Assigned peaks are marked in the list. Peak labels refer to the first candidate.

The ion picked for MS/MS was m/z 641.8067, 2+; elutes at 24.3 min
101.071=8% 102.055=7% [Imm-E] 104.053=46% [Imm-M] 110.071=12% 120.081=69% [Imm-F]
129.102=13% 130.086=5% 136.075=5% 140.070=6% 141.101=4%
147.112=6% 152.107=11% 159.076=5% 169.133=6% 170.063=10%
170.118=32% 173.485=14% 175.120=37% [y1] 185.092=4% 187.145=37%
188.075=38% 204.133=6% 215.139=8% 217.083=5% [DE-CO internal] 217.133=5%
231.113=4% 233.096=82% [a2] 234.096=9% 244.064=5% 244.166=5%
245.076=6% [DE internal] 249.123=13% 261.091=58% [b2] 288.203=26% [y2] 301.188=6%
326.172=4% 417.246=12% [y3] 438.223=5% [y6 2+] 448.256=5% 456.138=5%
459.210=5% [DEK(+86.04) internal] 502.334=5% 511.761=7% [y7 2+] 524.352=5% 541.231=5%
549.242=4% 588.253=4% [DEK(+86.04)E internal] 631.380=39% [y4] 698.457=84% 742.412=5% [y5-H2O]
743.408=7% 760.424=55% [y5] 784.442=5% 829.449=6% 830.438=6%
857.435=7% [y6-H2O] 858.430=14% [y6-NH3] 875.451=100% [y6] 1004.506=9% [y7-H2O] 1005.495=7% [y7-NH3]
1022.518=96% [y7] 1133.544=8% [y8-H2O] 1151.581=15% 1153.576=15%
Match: MEFDEK(+86.04)ELR, 90%
Mods: hydroxyisobutyrylation on K6 | Molecular formula: C55H87N13O20S | Calculated mass: 1281.5911 Da | Precursor mass error: +6.0 ppm | Explained intensity: 61% | Species: Mus musculus | Precursor neutral mass: 1281.599 Da | Order not fixed by the main ion series: M1-E2

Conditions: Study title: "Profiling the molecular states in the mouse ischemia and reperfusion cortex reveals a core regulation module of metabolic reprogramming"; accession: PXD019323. Species sampled: Mus musculus. Proteins were cut into peptides with trypsin. Instrument: Q Exactive Plus; fragmentation: HCD.